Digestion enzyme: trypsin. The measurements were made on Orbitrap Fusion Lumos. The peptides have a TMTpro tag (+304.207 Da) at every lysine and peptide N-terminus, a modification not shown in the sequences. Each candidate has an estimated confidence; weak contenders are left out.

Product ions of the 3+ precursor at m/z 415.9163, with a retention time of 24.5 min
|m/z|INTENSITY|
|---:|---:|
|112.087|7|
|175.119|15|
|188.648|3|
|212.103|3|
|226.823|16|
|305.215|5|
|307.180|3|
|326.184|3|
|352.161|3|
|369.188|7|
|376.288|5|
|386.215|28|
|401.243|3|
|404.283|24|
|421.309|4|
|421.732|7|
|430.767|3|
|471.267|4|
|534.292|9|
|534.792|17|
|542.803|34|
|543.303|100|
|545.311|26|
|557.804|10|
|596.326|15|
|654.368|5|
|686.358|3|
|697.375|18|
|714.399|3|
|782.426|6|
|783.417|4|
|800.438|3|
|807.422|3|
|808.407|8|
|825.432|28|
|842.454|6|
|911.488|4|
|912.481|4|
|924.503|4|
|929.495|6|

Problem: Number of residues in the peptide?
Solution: 8 residues.

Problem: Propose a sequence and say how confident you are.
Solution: VQTARPNR
Assignment confidence: confident

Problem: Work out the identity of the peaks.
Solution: 175.119 y1, 386.215 y3, 307.180 y5^2, 714.399 y6, 842.454 y7, 421.732 y7^2, 404.283 b1, 430.767 b5^2, 369.188 y3-NH3, 596.326 y5-NH3, 697.375 y6-NH3, 825.432 y7-NH3, 376.288 a1, 112.087 Imm-R-NH3, 305.215 cleaved tag